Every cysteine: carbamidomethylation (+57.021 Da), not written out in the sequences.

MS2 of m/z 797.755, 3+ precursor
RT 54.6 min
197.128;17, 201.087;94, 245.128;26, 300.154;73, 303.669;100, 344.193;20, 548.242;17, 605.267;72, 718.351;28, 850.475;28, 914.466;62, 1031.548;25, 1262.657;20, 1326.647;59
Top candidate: EAVFPFVKFPTVDPVLGPEM(+15.99)R (prob. 90%)
Modifications: oxidation on M20
Theoretical neutral mass: 2390.2344 Da
Explained intensity: 77%
Bonds covered: 7 of 20
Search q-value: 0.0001
Measured neutral mass: 2390.243 Da
Residues whose order the peaks leave open: E1-A2, F4-F9, P10-D13, P14-V15, P18-R21
Fragment matches: b2 201.09, b3 300.15, y5 605.27, y8 914.47, y12 1326.65, y6 718.35, y8-CH4SO 850.48, internal-FP 245.13, internal-VFP 344.19, y4 548.24, internal-PV 197.13

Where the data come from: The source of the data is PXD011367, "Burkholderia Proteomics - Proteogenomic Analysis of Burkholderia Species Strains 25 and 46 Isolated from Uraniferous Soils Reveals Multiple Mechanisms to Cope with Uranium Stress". Material from Burkholderia sp. H5.7(2011) was analysed. Peptides were generated by digestion with trypsin. The mass spectrometer was Q Exactive.